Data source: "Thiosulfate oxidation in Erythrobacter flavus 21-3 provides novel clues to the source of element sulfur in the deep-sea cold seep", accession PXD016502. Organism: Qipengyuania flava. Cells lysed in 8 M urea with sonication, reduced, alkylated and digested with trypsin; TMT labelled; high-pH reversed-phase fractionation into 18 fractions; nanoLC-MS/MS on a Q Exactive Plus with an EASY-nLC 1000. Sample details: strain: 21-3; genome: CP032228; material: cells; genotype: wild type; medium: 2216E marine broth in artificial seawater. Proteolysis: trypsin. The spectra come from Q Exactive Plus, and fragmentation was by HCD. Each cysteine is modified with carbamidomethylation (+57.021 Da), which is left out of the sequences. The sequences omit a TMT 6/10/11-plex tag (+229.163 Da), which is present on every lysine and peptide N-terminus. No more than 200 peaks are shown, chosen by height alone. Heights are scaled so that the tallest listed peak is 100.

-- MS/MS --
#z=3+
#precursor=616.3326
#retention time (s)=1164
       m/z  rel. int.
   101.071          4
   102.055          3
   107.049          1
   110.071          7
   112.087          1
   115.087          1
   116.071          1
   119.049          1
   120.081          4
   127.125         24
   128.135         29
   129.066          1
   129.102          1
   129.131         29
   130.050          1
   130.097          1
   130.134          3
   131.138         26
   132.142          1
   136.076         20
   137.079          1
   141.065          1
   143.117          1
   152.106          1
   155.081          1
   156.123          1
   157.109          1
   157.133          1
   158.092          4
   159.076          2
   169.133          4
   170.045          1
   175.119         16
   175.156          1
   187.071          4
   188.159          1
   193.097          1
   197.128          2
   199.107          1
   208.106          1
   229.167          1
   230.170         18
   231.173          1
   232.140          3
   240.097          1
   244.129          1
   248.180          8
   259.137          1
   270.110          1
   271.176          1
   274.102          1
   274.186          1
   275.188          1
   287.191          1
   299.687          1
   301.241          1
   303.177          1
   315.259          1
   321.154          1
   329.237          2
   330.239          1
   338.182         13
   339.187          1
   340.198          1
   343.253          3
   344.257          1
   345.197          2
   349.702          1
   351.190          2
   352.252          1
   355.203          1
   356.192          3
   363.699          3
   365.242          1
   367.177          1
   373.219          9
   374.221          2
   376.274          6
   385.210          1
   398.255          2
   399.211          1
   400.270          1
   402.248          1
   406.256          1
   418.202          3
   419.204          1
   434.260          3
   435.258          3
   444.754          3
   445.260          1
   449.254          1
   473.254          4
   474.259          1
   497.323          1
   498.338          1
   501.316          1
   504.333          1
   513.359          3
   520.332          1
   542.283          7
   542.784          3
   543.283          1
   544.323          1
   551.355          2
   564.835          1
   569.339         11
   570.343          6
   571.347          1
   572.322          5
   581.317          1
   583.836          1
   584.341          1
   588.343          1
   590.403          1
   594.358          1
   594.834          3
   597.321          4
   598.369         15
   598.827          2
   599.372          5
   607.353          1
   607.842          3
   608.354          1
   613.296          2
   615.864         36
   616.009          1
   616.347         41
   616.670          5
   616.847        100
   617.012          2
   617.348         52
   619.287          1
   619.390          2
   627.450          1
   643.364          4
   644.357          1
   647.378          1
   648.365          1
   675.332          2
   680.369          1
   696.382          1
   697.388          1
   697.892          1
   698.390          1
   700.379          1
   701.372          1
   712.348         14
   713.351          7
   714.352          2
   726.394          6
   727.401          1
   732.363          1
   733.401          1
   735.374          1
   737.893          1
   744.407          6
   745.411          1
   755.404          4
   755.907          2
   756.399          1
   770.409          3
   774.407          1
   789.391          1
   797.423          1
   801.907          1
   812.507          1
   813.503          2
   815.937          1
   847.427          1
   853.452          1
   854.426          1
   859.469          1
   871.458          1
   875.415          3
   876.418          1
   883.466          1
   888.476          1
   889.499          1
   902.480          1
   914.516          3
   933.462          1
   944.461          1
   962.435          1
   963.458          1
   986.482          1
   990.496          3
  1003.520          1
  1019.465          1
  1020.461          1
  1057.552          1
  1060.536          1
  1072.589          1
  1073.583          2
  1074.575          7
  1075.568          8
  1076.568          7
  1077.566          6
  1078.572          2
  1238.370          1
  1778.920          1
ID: DQVATLGYGDPVVQR
Reliability: confident
Precursor error: -1.5 ppm; Matched intensity: 31%; Cleavages seen: 13 of 14; From protein: Protein-export membrane protein SecF (secF, A0A3T1CHM8); Species: Qipengyuania flava; Observed mass: 1845.976 Da; Residues the ladder does not order: G9-D10
What each peak is:
101.071: imm. Q
112.087: imm. R-NH3
127.125: tag reporter
128.135: tag reporter
129.131: tag reporter
130.134: tag reporter
131.138: tag reporter
132.142: tag reporter isotope
136.076: imm. Y
137.079: imm. Y isotope
157.109: y1-H2O
158.092: y1-NH3
175.119: y1
230.170: tag ion
231.173: tag ion isotope
270.110: internal-GDP
299.687: y5++
303.177: y2
345.197: b1
402.248: y3
473.254: b2
474.259: b2 isotope
501.316: y4
544.323: a3
572.322: b3
598.369: y5
599.372: y5 isotope
643.364: b4
726.394: b5-H2O
727.401: b5-H2O isotope
744.407: b5
745.411: b5 isotope
770.409: y7
914.516: b7
933.462: y8
990.496: y9
1060.536: b8-NH3
Probable co-eluting peptide: GFYDYSGEQPVPTR (3+), giving y3 373.219, b2 434.260, y5 569.339, b3 597.321, b4 712.348, b5 875.415, y8 883.466, b7 1019.465